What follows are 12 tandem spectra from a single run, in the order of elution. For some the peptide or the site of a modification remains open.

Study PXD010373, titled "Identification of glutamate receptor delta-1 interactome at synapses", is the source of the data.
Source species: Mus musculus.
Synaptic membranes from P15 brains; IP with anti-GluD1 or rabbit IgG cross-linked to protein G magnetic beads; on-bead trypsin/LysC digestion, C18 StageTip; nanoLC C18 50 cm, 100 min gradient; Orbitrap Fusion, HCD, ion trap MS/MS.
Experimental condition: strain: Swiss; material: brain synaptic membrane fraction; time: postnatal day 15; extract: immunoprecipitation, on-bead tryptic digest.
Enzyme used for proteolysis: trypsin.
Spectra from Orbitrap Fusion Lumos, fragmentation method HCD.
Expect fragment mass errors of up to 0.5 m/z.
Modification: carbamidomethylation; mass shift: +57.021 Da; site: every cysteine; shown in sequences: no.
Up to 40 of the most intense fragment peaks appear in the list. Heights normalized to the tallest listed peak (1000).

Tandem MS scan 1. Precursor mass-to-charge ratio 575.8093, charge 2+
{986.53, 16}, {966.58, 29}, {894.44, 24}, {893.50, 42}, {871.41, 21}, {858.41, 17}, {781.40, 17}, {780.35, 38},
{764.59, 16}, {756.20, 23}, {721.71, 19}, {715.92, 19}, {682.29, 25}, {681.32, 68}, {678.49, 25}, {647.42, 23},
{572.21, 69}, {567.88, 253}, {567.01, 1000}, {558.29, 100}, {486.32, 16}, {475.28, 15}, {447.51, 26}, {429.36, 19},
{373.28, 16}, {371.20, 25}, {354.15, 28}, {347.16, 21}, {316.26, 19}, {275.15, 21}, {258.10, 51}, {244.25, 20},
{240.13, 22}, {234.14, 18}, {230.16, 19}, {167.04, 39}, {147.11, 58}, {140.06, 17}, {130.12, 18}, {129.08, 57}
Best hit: QELVDYKQK
Posterior probability: 0.99
Theoretical neutral mass: 1149.6030 Da
Precursor mass error: +0.9 ppm
Neutral mass: 1149.604 Da
Order taken from the database: Q1-E2, D5-K7
Interpreted peaks: 567.01 precursor-H2O(2+), 681.32 y5, 147.11 y1, 129.08 y1-H2O, 893.50 y7, 780.35 y6, 354.15 b3-NH3, 371.20 b3, 682.29 y5 M+1, 894.44 y7 M+1, 240.13 b2-H2O, 275.15 y2, 781.40 y6 M+1, 858.41 b7-H2O, 986.53 b8-H2O

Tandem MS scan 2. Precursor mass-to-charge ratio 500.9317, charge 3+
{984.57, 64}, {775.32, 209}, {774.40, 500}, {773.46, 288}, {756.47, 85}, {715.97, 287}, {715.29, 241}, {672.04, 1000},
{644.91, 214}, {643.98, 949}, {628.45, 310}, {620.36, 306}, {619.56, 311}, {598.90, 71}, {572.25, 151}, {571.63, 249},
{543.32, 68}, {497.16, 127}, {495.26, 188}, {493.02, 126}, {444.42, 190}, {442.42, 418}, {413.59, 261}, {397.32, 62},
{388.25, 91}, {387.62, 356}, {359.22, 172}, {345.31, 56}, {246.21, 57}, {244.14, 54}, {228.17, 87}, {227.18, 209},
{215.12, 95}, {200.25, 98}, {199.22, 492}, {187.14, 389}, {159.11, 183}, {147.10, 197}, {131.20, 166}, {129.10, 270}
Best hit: ASSLSRPWEKPDK
Posterior probability: 0.99
Theoretical neutral mass: 1499.7732 Da
Precursor mass error: +0.0 ppm
Neutral mass: 1499.773 Da
Order taken from the database: L4-D12
Interpreted peaks: 672.04 y11(2+), 628.45 y10(2+), 129.10 y1-H2O, 571.63 y9(2+) or b10(2+), 715.29 y12(2+), 147.10 y1, 495.26 precursor-H2O(3+), 359.22 y3 or b4, 131.20 a2, 246.21 b3

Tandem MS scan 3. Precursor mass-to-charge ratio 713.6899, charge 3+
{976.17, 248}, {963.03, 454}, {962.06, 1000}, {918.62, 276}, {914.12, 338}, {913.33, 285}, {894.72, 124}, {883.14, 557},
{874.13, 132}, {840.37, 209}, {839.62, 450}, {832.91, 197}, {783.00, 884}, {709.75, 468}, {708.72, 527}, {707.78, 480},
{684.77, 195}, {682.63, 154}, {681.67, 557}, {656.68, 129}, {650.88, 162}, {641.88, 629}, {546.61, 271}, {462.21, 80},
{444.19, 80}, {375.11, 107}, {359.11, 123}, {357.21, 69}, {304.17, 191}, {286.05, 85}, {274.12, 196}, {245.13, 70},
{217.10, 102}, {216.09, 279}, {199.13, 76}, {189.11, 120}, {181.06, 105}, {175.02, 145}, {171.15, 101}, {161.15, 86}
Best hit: STDASLDSGVDVHEARPARR
Posterior probability: 0.90
Theoretical neutral mass: 2138.0465 Da
Precursor mass error: +0.7 ppm
Neutral mass: 2138.048 Da
Order taken from the database: D7-S8, G9-D11, V12-R19
Interpreted peaks: 783.00 y14(2+), 681.67 y12(2+), 883.14 y16(2+), 839.62 y15(2+), 918.62 y17(2+), 546.61 y9(2+), 976.17 y18(2+), 684.77 y19(3+), 304.17 b3, 175.02 y1, 874.13 y16-H2O(2+), 189.11 b2, 375.11 b4, 171.15 b2-H2O, 161.15 a2, 286.05 b3-H2O, 444.19 b5-H2O, 462.21 b5, 357.21 b4-H2O

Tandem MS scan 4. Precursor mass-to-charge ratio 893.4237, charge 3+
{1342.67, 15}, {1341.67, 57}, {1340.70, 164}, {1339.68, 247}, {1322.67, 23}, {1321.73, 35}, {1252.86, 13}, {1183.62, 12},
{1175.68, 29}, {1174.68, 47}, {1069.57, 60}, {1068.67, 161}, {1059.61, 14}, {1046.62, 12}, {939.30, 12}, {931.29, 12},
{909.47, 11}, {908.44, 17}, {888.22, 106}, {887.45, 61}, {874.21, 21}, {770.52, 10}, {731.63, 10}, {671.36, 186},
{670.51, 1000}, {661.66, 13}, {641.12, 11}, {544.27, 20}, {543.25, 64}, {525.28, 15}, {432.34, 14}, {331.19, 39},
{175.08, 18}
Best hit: SNRWSWGSPLHGSSSIHSGDPDRR
Posterior probability: 0.90
Theoretical neutral mass: 2677.2494 Da
Precursor mass error: -0.1 ppm
Neutral mass: 2677.249 Da
Order taken from the database: S1-G7, S8-D20, P21-D22
Interpreted peaks: 1068.67 b20(2+), 543.25 y4, 887.45 precursor-H2O(3+), 1174.68 b22(2+), 331.19 y2, 874.21 b7, 175.08 y1

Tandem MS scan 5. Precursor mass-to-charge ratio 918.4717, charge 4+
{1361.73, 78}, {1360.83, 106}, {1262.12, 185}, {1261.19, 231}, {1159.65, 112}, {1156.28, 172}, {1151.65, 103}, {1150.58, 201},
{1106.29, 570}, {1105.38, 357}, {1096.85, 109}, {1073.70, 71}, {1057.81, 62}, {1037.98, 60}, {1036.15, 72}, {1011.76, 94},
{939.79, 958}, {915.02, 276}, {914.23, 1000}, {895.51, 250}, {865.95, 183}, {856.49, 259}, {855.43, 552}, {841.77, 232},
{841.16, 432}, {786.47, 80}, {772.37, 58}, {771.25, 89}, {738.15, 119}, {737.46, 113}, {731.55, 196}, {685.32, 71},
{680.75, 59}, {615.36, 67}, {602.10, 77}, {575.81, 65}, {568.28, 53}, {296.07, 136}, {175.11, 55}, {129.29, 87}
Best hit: LRGTQEVAPPTPLTPTSHTANTSPRPVSGMERER
Posterior probability: 0.60
Could also be: something unlisted (prob. 0.40)
Neutral mass: 3669.858 Da
Interpreted peaks: 914.23 precursor-H2O(4+), 939.79 y26(3+), 855.43 b8, 841.16 y23(3+), 1105.38 y20(2+), 856.49 b8 M+1, 1261.19 y23(2+), 1150.58 b11, 731.55 b14(2+) or y20-H2O(3+), 1156.28 y21(2+), 737.46 y20(3+), 1096.85 y20-H2O(2+) or y20-NH3(2+), 1360.83 b13, 1151.65 b11 M+1, 771.25 y21(3+), 1361.73 b13 M+1, 685.32 b6, 575.81 b11(2+), 175.11 y1

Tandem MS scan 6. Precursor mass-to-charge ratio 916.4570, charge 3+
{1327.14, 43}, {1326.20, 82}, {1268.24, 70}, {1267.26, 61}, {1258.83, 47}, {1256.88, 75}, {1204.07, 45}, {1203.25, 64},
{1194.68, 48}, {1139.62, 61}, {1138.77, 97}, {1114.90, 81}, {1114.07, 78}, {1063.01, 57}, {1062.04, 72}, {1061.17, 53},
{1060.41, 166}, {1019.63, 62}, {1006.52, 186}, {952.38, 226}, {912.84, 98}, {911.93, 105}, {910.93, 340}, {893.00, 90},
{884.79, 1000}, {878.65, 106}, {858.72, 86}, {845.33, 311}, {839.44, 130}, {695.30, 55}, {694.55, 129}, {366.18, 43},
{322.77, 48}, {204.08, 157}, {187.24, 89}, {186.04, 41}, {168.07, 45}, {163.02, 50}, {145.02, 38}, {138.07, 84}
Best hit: TIQESSNLNEEDTGVTNRDLISRR
Posterior probability: 0.60
Could also be: something unlisted (prob. 0.40)
Neutral mass: 2746.349 Da
Interpreted peaks: 845.33 y22(3+), 839.44 y22-H2O(3+) or y22-NH3(3+), 694.55 y12(2+), 1138.77 y20(2+), 187.24 a2, 858.72 b23(3+), 1203.25 y21(2+), 1267.26 y22(2+), 322.77 y5(2+)

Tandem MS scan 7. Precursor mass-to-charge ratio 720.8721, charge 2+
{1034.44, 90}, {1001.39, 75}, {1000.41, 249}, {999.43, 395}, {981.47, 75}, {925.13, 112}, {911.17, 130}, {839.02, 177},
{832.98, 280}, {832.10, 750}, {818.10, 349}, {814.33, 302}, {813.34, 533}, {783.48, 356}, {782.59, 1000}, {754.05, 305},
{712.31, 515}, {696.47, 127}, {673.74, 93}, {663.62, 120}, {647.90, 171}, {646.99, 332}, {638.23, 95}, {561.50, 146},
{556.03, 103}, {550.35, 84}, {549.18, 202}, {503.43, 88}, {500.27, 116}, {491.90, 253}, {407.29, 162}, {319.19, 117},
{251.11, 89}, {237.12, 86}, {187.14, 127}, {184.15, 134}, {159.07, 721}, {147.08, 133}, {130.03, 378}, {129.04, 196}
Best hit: DYQQKEIEFLK
Posterior probability: 0.90
Theoretical neutral mass: 1439.7296 Da
Precursor mass error: +0.0 ppm
Neutral mass: 1439.730 Da
Order taken from the database: Y2-L10
Interpreted peaks: 712.31 precursor-H2O(2+), 129.04 y1-H2O, 407.29 y3 or b3, 147.08 y1, 663.62 y10(2+), 1034.44 b8 or y8, 251.11 a2

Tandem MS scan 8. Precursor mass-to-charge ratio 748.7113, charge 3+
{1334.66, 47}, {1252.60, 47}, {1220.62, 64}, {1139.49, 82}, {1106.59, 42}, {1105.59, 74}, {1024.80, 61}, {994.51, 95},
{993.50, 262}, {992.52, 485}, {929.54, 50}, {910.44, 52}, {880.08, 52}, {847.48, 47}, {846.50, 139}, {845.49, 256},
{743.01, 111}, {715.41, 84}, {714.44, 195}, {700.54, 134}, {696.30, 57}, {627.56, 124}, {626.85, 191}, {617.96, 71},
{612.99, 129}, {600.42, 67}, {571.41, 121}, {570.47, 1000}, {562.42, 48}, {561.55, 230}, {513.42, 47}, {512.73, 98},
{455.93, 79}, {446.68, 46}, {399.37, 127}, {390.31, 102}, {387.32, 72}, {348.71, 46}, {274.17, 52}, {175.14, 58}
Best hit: ESRDHATLNDIFMNNVIVR
Posterior probability: 0.99
Theoretical neutral mass: 2243.1117 Da
Precursor mass error: +0.2 ppm
Neutral mass: 2243.112 Da
Order taken from the database: E1-A6
Interpreted peaks: 570.47 b10(2+), 992.52 y8, 993.50 y8 M+1, 845.49 y7, 561.55 b10-H2O(2+), 714.44 y6, 626.85 b11(2+), 846.50 y7 M+1, 700.54 b12(2+), 399.37 b7(2+), 743.01 precursor-H2O(3+), 390.31 b7-H2O(2+), 512.73 b9(2+), 715.41 y6 M+1, 1139.49 b10, 455.93 b8(2+), 1105.59 y9, 387.32 y3, 617.96 b11-H2O(2+), 600.42 y5, 1220.62 y10, 175.14 y1, 696.30 b6, 880.08 b15(2+), 910.44 b8, 274.17 y2, 929.54 b16(2+), 1334.66 y11, 1252.60 b11, 1106.59 y9 M+1

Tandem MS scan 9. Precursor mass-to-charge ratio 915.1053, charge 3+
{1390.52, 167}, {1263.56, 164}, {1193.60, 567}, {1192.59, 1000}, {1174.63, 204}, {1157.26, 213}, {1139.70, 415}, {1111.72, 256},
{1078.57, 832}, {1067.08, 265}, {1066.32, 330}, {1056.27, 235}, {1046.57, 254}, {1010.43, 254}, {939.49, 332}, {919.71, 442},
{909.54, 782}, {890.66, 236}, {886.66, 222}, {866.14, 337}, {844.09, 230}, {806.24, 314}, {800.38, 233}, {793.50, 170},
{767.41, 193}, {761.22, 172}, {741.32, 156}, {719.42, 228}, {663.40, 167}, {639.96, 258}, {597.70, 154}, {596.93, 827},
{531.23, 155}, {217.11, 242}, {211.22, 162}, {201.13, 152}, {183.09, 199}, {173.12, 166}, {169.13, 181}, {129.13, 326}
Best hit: DVNHFFSGSSVTDSAPGVFESVSSRK
Posterior probability: 0.90
Theoretical neutral mass: 2742.2885 Da
Precursor mass error: +2.0 ppm
Neutral mass: 2742.294 Da
Order taken from the database: D1-V2, N3-H4, F6-S10, V11-T12, D13-S14, P16-V18, F19-E20, S21-K26
Interpreted peaks: 1192.59 y11, 1078.57 b10, 596.93 y11(2+), 909.54 precursor-H2O(3+), 1193.60 y11 M+1, 1139.70 y22(2+), 939.49 y8, 1066.32 y21(2+), 129.13 y1-H2O, 639.96 b12(2+), 844.09 y24(3+), 1174.63 y11-H2O, 767.41 b15-H2O(2+), 663.40 y6, 1263.56 y12, 741.32 b14(2+)

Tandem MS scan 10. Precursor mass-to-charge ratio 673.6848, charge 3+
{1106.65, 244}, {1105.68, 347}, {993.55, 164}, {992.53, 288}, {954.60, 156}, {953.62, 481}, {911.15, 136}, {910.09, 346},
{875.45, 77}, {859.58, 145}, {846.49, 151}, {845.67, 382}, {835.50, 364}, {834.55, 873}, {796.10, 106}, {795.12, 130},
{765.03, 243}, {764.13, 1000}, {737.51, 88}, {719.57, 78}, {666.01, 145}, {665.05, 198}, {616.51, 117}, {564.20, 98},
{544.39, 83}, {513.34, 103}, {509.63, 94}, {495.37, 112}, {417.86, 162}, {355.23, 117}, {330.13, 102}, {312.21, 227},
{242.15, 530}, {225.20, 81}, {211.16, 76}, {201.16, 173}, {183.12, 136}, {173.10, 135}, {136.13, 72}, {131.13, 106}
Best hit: LSEYPNVDELRNLDLTK
Posterior probability: 0.90
Theoretical neutral mass: 2018.0320 Da
Precursor mass error: +0.3 ppm
Neutral mass: 2018.033 Da
Order taken from the database: P5-L10, R11-K17
Interpreted peaks: 764.13 y13(2+), 953.62 y16(2+), 845.67 y14(2+), 910.09 y15(2+), 312.21 b3-H2O, 201.16 b2, 859.58 y7, 183.12 b2-H2O, 173.10 a2, 330.13 b3, 564.20 y14(3+), 509.63 y13(3+), 136.13 imm. Y

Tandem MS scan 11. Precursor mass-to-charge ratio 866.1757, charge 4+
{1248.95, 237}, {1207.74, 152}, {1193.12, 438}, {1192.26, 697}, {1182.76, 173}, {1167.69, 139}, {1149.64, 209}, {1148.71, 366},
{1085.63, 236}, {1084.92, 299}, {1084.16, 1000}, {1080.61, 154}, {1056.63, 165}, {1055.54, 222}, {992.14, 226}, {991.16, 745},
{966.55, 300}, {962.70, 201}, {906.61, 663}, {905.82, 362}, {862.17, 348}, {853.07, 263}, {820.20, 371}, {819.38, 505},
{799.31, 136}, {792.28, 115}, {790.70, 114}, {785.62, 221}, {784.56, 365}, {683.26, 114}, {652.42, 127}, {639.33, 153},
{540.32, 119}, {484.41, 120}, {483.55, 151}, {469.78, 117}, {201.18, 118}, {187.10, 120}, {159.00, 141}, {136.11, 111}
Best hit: GIREPVSVGALSEGEGLGADGPEQKEDTFDVFR
Posterior probability: 0.90
Theoretical neutral mass: 3460.6747 Da
Precursor mass error: -0.3 ppm
Neutral mass: 3460.674 Da
Order taken from the database: G1-V6, S7-A10, G18-T28, F29-R33
Interpreted peaks: 1084.16 y20(2+), 991.16 y18(2+), 1192.26 y22(2+), 1148.71 y21(2+), 784.56 y6 or y13(2+), 905.82 y16(2+), 966.55 b10, 1248.95 y23(2+), 1055.54 y19(2+), 962.70 y17(2+), 1080.61 b23-H2O(2+), 652.42 b6, 540.32 b11(2+), 683.26 y5

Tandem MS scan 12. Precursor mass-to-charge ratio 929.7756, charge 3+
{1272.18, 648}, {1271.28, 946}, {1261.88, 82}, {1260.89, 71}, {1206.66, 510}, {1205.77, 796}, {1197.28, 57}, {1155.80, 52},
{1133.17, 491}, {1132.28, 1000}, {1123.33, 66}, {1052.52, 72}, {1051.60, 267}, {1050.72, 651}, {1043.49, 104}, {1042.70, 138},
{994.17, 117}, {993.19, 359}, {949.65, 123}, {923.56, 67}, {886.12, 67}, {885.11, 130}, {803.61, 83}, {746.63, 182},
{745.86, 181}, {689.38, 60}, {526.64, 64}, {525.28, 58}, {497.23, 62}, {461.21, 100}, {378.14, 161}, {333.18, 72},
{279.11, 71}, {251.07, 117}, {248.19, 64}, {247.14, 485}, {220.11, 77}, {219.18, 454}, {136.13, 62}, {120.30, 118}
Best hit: FVMFYDSEYDIRGLQSFLDQASR
Posterior probability: 0.99
Theoretical neutral mass: 2786.3010 Da
Precursor mass error: +1.4 ppm
Neutral mass: 2786.305 Da
Order taken from the database: F1-V2, I11-Q15, S16-D19, A21-R23
Interpreted peaks: 1132.28 y19(2+), 1271.28 y21(2+), 1205.77 y20(2+), 1050.72 y18(2+), 247.14 b2, 219.18 a2, 993.19 y17(2+), 745.86 y13(2+), 378.14 b3, 885.11 y15(2+), 949.65 y16(2+), 461.21 y4, 803.61 y14(2+), 333.18 y3, 923.56 y8, 136.13 imm. Y, 497.23 a4, 525.28 b4